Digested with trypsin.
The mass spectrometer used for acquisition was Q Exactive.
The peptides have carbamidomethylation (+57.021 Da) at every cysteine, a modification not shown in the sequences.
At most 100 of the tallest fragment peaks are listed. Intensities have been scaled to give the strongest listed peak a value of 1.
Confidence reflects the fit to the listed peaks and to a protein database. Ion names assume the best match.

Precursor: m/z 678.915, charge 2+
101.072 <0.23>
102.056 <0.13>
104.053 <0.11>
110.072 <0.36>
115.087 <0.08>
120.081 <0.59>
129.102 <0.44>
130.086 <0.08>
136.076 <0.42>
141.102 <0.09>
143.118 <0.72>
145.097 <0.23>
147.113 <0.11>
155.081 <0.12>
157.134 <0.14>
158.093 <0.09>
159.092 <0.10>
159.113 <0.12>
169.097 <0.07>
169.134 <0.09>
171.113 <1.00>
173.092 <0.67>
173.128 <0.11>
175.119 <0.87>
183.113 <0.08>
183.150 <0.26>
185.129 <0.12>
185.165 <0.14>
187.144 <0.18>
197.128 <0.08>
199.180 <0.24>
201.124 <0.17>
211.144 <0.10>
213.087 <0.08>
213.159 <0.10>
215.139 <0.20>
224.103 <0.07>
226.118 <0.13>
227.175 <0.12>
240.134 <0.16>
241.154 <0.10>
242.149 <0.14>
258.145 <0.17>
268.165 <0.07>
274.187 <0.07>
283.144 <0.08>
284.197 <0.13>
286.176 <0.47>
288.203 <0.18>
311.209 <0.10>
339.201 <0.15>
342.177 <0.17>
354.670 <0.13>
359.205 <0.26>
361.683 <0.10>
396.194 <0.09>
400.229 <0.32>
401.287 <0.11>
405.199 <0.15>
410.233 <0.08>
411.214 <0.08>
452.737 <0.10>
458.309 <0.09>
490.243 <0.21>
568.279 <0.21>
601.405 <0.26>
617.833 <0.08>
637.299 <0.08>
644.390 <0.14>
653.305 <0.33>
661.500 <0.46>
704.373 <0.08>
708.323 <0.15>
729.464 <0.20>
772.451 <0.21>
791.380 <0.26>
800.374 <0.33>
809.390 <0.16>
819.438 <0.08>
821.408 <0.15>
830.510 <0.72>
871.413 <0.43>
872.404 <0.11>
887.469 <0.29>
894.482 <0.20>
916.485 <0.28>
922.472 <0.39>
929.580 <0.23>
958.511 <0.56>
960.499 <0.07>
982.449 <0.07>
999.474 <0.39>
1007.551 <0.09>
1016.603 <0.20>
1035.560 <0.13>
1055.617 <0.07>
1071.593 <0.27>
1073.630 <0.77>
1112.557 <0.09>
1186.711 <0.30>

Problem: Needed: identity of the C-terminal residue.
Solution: That is arginine (R).

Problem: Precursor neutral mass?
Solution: Multiplying (m/z − 1.00728) by 2 gives a neutral mass of 1355.815 Da.

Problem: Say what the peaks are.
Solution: y1 = 175.119, y2 = 288.203, y3 = 401.287, y5 = 601.405, y6 = 729.464, y7 = 830.510, y8 = 929.580, y9 = 1016.603, y10 = 1073.630, y11 = 1186.711, b2 = 171.113, b3 = 284.197, y1-NH3 = 158.093, y10-H2O = 1055.617, a2 = 143.118, internal-LGS-H2O = 240.134, internal-LGS = 258.145, Q immonium = 101.072

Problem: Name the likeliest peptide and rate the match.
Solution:
1) AVLGSVTQSLLLR, almost certain
Looks chimeric with: ARPENPGSLIQAFYMPSR, 3+, precursor 678.68. Ions: y3 = 359.205, y4 = 490.243, y5 = 653.305, y6 = 800.374, b8 = 809.390, y7 = 871.413, b9 = 922.472, y8 = 999.474, b10 = 1035.560, y9 = 1112.557